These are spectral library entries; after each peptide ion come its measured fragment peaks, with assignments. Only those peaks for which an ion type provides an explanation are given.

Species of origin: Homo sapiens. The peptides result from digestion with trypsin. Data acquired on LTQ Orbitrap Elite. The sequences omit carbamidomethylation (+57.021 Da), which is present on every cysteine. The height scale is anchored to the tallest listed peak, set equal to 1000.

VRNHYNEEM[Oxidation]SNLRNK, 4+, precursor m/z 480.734
136.075|1000 (imm Y)
507.277|961 (b4+)
392.694|538 (b6++)
457.215|521 (b7++)
110.071|305 (imm H)
521.738|250 (b8++)
129.102|247 (y1-H2O+)
530.332|168 (y4+)
254.142|157 (b4++)
335.672|156 (b5++)
731.397|154 (y6+)
490.246|146 (b4-NH3+)
244.090|145 (int(NE))
102.054|144 (imm E)
644.371|139 (y5+)
417.250|128 (y3+)
513.222|126 (b8-NH3++)
239.148|123 (b2-NH3+)
627.345|114 (y5-NH3+)
670.328|113 (b5+)
226.081|109 (int(NE-H2O))
147.111|108 (y1+)
513.308|99 (y4-NH3+)
216.097|98 (int(NE-CO))
245.627|97 (b4-NH3++)
130.085|88 (y1-NH3+)
595.245|86 (b9++)
495.733|72 (y8-NH3++)
256.174|66 (b2+)
400.230|65 (y3-NH3+)
373.134|64 (int(NEE))
Match confidence: almost certain, 99%